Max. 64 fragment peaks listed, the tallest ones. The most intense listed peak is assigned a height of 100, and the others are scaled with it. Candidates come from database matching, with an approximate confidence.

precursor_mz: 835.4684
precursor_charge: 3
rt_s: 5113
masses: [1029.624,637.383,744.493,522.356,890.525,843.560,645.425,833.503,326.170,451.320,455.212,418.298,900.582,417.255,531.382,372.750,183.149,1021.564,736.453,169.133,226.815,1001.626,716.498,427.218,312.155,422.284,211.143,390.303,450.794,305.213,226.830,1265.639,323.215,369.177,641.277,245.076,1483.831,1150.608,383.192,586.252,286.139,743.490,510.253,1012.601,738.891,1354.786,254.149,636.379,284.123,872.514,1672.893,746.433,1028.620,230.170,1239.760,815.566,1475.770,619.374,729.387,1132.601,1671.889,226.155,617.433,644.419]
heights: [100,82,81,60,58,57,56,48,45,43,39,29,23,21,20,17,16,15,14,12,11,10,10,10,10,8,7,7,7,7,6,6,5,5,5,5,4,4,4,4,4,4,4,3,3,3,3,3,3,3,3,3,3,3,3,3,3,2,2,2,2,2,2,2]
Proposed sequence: [TMTpro]-IINVVGEPIDEMGPVN[Deamidated]AK[TMTpro]
Probability correct: 99%
Formula: C99[13C]14H188N22[15N]4O34S
Theoretical neutral mass: 2503.3853 Da
Share of listed intensity explained: 89%
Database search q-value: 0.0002
Protein: ATP synthase subunit beta (atpD, Q6MGM7)
Taxon: Bdellovibrio bacteriovorus
Precursor neutral mass: 2503.383 Da
Fragment assignments:
1029.624,b(7)
637.383,y(3)
744.493,b(4)
522.356,y(2)
890.525,y(6)
843.560,b(5)
645.425,b(3)
833.503,y(5)
326.170,internal-PID
451.320,y(1)
455.212,internal-EPID
418.298,b(1)
900.582,b(6)
417.255,y(5)²⁺
531.382,b(2)
183.149,internal-PI-CO
1021.564,y(7)
736.453,y(4)
1001.626,a(7)
716.498,a(4)
312.155,internal-PVN[Deamidated]
211.143,internal-PI
390.303,a(1)
305.213,whole tag
1265.639,y(9)
369.177,internal-GPVN[Deamidated]
245.076,internal-DE
1483.831,b(11)
1150.608,y(8)
383.192,internal-VGEP
586.252,internal-PIDEM
286.139,internal-VGE
1012.601,b(7)-NH3
1354.786,b(10)
254.149,internal-GPV
284.123,internal-GEP
1672.893,b(13) isotope
1239.760,b(9)
815.566,a(5)
1475.770,y(11)
619.374,y(3)-H2O
729.387,y(11)-H2O²⁺
1132.601,y(8)-H2O
1671.889,b(13)
617.433,a(3)

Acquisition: The protein sample was treated with trypsin for digestion. The peptides were measured on Orbitrap Fusion Lumos.